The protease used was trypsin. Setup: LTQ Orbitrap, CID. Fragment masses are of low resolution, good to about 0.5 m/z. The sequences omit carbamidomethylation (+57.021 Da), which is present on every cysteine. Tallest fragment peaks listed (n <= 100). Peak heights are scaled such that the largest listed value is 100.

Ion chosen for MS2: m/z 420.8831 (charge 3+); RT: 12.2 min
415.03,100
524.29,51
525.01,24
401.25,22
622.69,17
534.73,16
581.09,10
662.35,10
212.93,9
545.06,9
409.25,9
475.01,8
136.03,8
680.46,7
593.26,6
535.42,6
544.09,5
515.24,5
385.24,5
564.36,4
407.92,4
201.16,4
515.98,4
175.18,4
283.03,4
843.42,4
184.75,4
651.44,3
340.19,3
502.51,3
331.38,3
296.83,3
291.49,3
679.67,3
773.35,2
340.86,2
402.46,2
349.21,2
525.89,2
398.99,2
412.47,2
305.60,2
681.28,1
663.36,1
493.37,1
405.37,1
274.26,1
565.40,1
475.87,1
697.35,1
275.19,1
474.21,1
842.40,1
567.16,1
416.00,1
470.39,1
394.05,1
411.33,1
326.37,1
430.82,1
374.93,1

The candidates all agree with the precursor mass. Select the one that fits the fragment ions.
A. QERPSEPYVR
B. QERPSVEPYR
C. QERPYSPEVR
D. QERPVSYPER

It is D, QERPVSYPER.

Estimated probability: 98%
Annotated peaks: imm(Y) (136.03), y1 (175.18), y3²⁺ (201.16), b5-H2O²⁺ (296.83), b6-H2O²⁺ (340.19), y3 (401.25), p-H2O³⁺ (415.03), y8²⁺ (502.51), b9-H2O²⁺ (534.73), b9²⁺ (544.09), y4 (564.36), y4 M+1 (565.40), y5 (651.44), b7-NH3 (843.42)